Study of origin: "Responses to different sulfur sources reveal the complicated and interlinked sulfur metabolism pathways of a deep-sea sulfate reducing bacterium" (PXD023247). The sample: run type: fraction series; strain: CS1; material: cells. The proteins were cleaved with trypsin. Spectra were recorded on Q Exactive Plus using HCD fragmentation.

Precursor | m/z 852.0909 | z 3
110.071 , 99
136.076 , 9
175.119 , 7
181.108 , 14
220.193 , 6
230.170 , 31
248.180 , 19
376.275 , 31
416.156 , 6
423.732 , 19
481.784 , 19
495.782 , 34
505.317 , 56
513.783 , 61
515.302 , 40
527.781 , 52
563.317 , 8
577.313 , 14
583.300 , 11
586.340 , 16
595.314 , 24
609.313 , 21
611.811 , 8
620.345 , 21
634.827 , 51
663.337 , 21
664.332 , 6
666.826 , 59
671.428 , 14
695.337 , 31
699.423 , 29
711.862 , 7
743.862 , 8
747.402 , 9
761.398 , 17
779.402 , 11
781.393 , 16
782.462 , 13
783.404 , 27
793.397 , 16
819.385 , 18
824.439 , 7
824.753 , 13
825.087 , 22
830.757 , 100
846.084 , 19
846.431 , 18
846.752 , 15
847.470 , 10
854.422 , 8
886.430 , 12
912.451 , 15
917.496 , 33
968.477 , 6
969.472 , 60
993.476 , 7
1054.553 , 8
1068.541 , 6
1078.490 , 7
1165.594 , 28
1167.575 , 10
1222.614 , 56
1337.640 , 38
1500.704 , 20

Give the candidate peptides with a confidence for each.
[TMT6plex]-GLDAIM[Oxidation]AHYDGPVGEYDEK[TMT6plex]
Confidence: high, 99%

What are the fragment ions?
376.28,y1
505.32,y2
620.35,y3
783.40,y4
912.45,y5
969.47,y6
1068.54,y7
1165.59,y8
583.30,y8 2+
1222.61,y9
611.81,y9 2+
1337.64,y10
1500.70,y11
819.39,y12 2+
515.30,b3
586.34,b4
699.42,b5
917.50,b7
1054.55,b8
527.78,b8 2+
609.31,b9 2+
666.83,b10 2+
695.34,b11 2+
743.86,b12 2+
793.40,b13 2+
886.43,b15 2+
782.46,b6-CH4SO
671.43,a5
830.76,p-CH4SO 3+
846.08,p-H2O 3+
416.16,internal-HYD
110.07,Imm-H
136.08,Imm-Y
230.17,whole tag